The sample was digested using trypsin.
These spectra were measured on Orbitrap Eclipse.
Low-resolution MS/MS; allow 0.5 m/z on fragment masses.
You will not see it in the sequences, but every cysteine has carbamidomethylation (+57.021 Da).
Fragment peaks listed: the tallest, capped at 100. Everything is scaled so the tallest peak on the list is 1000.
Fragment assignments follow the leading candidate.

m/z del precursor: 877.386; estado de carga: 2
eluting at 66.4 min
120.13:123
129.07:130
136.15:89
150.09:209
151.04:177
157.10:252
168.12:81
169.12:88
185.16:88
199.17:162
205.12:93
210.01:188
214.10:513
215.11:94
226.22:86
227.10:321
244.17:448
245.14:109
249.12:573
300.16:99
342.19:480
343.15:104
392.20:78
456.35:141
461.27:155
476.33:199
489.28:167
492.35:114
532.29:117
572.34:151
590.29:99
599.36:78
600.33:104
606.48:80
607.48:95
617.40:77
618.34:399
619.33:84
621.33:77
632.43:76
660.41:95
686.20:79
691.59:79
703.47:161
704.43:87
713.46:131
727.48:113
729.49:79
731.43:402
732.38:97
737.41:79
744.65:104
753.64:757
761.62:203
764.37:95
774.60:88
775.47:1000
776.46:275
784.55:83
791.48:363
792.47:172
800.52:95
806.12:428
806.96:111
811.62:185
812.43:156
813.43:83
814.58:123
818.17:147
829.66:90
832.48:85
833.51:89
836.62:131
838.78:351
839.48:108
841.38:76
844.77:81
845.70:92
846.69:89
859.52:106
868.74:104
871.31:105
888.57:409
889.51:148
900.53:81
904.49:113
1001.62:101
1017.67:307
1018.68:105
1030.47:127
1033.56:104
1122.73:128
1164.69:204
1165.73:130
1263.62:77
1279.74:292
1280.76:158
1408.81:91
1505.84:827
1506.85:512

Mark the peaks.
244.17,y2
476.33,y4
775.47,y7
888.57,y8
1017.67,y9
1164.69,y10
1279.74,y11
1408.81,y12
1505.84,y13
753.64,y13 2+
249.12,b2
590.29,b5
737.41,b6
226.22,y2-H2O
660.41,y6-H2O
572.34,b5-H2O
868.74,parent-H2O 2+
120.13,F immonium
776.46,y7 M+1
889.51,y8 M+1
1018.68,y9 M+1
1165.73,y10 M+1
1280.76,y11 M+1
1506.85,y13 M+1

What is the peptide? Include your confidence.
TM[+15.9949]PEDFELPSDTMPK (very high)

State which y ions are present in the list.
y2, y4, y7, y8, y9, y10, y11, y12 and y13.